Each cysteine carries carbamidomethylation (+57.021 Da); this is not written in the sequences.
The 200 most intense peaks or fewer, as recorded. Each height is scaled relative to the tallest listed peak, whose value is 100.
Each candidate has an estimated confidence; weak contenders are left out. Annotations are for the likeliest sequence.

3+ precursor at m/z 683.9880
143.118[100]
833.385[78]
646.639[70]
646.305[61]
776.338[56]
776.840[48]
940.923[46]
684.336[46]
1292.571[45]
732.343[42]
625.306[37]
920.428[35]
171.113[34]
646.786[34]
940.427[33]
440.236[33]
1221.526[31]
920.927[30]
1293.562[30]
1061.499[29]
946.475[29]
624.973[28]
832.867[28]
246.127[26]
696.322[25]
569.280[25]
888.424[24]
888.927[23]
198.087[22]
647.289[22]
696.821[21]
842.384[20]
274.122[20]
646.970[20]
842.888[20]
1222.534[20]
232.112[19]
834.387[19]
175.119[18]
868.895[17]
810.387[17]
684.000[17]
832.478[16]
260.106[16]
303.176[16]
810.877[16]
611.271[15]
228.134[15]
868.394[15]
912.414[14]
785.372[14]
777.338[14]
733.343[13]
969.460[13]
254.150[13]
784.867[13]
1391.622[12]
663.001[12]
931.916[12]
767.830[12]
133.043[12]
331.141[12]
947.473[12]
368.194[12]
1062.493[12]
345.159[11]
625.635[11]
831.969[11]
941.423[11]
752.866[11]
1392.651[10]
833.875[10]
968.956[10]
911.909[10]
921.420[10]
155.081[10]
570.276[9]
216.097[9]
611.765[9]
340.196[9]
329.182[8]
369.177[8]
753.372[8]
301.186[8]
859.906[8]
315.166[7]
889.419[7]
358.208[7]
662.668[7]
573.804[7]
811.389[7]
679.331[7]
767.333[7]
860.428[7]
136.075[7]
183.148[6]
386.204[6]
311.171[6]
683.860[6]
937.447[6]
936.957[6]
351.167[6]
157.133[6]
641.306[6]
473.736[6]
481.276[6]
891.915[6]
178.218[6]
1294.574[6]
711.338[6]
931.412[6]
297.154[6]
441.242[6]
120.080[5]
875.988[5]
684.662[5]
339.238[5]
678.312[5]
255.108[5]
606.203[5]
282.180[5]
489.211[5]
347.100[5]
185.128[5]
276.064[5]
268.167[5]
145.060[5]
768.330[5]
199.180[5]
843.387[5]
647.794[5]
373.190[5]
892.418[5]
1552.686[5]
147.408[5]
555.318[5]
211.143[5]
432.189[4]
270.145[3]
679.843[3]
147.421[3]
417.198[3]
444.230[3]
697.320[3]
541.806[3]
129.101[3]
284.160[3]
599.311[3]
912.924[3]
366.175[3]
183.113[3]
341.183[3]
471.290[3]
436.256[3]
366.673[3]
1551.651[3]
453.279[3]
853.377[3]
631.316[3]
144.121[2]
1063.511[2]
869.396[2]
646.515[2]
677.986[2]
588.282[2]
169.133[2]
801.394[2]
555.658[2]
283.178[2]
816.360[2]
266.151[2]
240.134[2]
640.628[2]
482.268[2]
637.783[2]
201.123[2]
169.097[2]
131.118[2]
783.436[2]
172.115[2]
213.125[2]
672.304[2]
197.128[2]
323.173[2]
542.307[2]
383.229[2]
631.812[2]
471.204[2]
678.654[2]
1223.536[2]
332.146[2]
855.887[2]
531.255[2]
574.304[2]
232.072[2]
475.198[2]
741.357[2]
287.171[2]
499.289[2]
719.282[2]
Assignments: 175.119 y1, 303.176 y2, 440.236 y3, 569.280 y4, 732.343 y5, 366.673 y5++, 833.385 y6, 417.198 y6++, 946.475 y7, 473.736 y7++, 1061.499 y8, 531.255 y8++, 1221.526 y9, 611.271 y9++, 1292.571 y10, 646.786 y10++, 1391.622 y11, 696.322 y11++, 1551.651 y12, 776.338 y12++, 868.394 y14++, 911.909 y15++, 940.427 y16++, 171.113 b2, 228.134 b3, 315.166 b4, 386.204 b5, 499.289 b6, 816.360 y6-NH3, 637.783 y10-H2O++, 767.333 y12-H2O++, 767.830 y12-NH3++, 931.412 y16-H2O++, 931.916 y16-NH3++, 297.154 b4-H2O, 368.194 b5-H2O, 481.276 b6-H2O, 641.306 b7-H2O, 143.118 a2, 287.171 a4, 358.208 a5, 471.290 a6, 677.986 prec-H2O+++, 678.312 prec-NH3+++, 145.060 internal-GS, 157.133 internal-AL-CO, 185.128 internal-AL, 198.087 internal-GSA-H2O, 216.097 internal-GSA, 232.072 internal-AC, 232.112 internal-CV-CO, 246.127 internal-LC-CO, 260.106 internal-CV, 274.122 internal-LC, 276.064 internal-CD, 329.182 internal-LGSA, 331.141 internal-CVA, 345.159 internal-ALC, 347.100 internal-ACD, 373.190 internal-LCV, 432.189 internal-SALC, 444.230 internal-ALCV, 133.043 imm C(cam), 136.075 imm Y, 144.121 a2 isotope, 172.115 b2 isotope, 332.146 internal-CVA isotope, 441.242 y3 isotope, 570.276 y4 isotope, 611.765 y9++ isotope, 647.289 y10++ isotope, 647.794 y10++ 2nd isotope, 678.654 prec-NH3+++ isotope, 696.821 y11++ isotope, 697.320 y11++ 2nd isotope, 733.343 y5 isotope, 768.330 y12-NH3++ isotope, 776.840 y12++ isotope, 777.338 y12++ 2nd isotope, 834.387 y6 isotope, 868.895 y14++ isotope, 869.396 y14++ 2nd isotope, 912.414 y15++ isotope, 912.924 y15++ 2nd isotope, 940.923 y16++ isotope, 941.423 y16++ 2nd isotope, 947.473 y7 isotope, 1062.493 y8 isotope, 1063.511 y8 2nd isotope, 1222.534 y9 isotope, 1223.536 y9 2nd isotope, 1293.562 y10 isotope, 1294.574 y10 2nd isotope
Hits:
1) GLGSALCVACDLTYEHQR, high
Modified residues: only the fixed ones
Formula: C85H136N26O29S2
Monoisotopic mass: 2048.9408 Da
Mass error: +0.7 ppm
Matched intensity: 59%
Cleavages seen: 16 of 17
Precursor neutral mass: 2048.942 Da
Order not fixed by the main ion series: G1-L2

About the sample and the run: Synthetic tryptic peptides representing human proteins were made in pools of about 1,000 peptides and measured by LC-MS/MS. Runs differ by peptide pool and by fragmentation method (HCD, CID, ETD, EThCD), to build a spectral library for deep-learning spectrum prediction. Sample conditions: run type: standard; material: synthetic tryptic peptide pool. The measurements used Orbitrap Fusion ETD as the mass spectrometer and HCD for fragmentation. No biological sample was used; the peptides were synthesised.